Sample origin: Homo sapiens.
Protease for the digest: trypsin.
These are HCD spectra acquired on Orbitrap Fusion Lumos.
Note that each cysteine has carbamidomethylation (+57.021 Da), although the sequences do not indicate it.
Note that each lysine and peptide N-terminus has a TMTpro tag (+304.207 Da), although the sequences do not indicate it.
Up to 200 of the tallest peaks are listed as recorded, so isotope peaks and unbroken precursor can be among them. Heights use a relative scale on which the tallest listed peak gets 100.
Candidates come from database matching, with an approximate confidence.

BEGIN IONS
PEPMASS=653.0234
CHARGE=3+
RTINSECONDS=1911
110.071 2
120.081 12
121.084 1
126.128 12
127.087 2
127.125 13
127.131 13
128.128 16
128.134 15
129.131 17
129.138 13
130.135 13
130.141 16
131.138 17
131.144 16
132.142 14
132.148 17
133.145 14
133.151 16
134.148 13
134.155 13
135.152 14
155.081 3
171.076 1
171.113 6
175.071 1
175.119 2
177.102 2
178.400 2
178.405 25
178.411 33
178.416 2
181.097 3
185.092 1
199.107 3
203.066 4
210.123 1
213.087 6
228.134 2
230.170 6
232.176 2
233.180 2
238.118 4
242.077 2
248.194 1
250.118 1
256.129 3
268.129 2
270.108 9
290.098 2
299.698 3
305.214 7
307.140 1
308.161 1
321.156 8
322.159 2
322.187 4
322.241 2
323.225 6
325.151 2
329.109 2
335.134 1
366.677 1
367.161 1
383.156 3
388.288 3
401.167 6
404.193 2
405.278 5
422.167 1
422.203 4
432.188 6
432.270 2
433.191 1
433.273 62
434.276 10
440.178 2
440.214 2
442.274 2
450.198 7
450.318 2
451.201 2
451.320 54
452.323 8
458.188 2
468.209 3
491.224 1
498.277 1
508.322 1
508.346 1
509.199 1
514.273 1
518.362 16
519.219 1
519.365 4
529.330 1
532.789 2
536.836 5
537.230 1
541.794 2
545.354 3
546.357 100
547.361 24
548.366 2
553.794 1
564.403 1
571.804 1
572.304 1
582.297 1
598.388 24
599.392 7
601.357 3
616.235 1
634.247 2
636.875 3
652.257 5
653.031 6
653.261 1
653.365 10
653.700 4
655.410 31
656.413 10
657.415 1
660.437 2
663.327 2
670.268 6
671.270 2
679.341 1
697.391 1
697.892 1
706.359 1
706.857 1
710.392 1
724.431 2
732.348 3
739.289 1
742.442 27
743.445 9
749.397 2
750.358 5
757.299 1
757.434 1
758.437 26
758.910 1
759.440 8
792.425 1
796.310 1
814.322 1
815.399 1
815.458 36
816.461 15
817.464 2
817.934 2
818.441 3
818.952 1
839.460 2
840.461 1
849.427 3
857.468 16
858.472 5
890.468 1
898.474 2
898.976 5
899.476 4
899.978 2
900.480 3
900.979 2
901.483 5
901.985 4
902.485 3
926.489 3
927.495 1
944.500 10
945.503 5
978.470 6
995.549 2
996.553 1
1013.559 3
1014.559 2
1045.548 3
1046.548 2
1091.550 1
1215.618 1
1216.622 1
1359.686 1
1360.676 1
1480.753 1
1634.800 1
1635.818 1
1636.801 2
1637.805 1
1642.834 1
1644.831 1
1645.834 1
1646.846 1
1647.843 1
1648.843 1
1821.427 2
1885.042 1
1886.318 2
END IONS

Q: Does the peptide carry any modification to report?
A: No modification to report.

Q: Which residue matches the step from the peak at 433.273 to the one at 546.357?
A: The step is 113.084; leucine or isoleucine (L/I) has residue mass 113.084 and matches it.

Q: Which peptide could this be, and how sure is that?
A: QIPDGPTSDSGFK, 99%

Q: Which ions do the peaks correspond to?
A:
120.081	imm. F
121.084	imm. F isotope
126.128	tag reporter
127.087	int(GP-CO)
127.125	tag reporter
127.131	tag reporter
128.128	tag reporter
128.134	tag reporter
129.131	tag reporter
129.138	tag reporter
130.135	tag reporter
130.141	tag reporter
131.138	tag reporter
131.144	tag reporter
132.142	tag reporter
132.148	tag reporter
133.145	tag reporter
133.151	tag reporter
134.148	tag reporter
134.155	tag reporter
135.152	tag reporter
155.081	int(GP)
171.113	int(PT-CO)
175.071	int(SD-CO)
181.097	int(PT-H2O)
185.092	int(PD-CO)
199.107	int(PT)
203.066	int(SD)
213.087	int(PD)
238.118	int(GPT-H2O)
256.129	int(GPT)
270.108	int(PDG)
290.098	int(SDS)
299.698	y2++
305.214	whole tag
367.161	int(PDGP)
401.167	int(PTSD)
405.278	a1
433.273	b1
434.276	b1 isotope
451.320	y1
452.323	y1 isotope
468.209	int(PDGPT)
514.273	y7-H2O++
518.362	a2
519.365	a2 isotope
529.330	b2-NH3
546.357	b2
547.361	b2 isotope
548.366	b2 2nd isotope
571.804	y8++
572.304	y8++ isotope
598.388	y2
599.392	y2 isotope
655.410	y3
656.413	y3 isotope
657.415	y3 2nd isotope
706.359	y11++
706.857	y11++ isotope
724.431	y4-H2O
742.442	y4
743.445	y4 isotope
758.437	b4
759.440	b4 isotope
815.458	b5
816.461	b5 isotope
817.464	b5 2nd isotope
839.460	y5-H2O
840.461	y5-H2O isotope
857.468	y5
858.472	y5 isotope
926.489	y6-H2O
927.495	y6-H2O isotope
944.500	y6
945.503	y6 isotope
995.549	b7-H2O
996.553	b7-H2O isotope
1013.559	b7
1014.559	b7 isotope
1045.548	y7
1046.548	y7 isotope
1215.618	b9
1216.622	b9 isotope

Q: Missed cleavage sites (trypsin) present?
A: Missed sites: 0.

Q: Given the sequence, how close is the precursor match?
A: The calculated m/z is 653.0223, so the error is +1.7 ppm.

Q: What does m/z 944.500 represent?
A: Identity of m/z 944.500: y6 - the last 6 residues (SDSGFK), charge 1+.

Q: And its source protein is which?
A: Importin-9 (IPO9, Q96P70), residues 253 to 265.